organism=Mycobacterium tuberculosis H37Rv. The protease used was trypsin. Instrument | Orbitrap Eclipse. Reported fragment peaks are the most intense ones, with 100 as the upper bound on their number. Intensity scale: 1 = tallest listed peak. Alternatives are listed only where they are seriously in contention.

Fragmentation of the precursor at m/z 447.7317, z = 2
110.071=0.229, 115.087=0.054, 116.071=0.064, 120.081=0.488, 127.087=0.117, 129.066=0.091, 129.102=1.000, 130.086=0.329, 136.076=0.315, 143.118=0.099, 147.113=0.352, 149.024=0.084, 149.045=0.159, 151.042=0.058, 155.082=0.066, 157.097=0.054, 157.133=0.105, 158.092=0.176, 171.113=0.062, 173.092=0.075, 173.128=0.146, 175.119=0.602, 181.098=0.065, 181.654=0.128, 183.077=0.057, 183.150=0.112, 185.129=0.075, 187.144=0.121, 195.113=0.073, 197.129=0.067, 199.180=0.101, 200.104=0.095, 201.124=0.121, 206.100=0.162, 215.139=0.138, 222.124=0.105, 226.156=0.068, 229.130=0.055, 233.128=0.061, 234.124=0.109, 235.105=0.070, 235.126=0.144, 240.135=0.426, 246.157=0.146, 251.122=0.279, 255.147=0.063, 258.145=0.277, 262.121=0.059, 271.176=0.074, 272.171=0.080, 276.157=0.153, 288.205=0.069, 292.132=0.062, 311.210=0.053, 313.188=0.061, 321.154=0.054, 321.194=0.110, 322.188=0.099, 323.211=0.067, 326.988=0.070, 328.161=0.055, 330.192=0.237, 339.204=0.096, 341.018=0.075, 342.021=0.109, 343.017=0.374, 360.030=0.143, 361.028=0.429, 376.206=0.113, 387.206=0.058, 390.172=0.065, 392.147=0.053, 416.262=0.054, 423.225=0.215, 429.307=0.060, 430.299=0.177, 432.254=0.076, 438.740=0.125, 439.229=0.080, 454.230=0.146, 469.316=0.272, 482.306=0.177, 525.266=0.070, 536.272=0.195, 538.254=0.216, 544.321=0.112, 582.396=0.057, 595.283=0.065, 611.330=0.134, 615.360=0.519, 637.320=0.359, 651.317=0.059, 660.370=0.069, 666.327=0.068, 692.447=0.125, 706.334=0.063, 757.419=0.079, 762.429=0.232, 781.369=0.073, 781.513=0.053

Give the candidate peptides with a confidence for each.
EKVDFEK
Assignment confidence: near certain, 99%

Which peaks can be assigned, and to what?
immonium F (120.081) | y(1)-H2O (129.102) | y(1)-NH3 (130.086) | y(1) (147.113) | b(2)-H2O (240.135) | b(2) (258.145) | y(2) (276.157) | b(3)-H2O (339.204) | int DFE (392.147) | y(3) (423.225) | b(4)-H2O (454.230) | y(4) (538.254) | y(5) (637.320)

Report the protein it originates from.
Rubredoxin (rubA, O05894), residues 46 to 52.

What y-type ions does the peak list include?
y1, y2, y3, y4 and y5.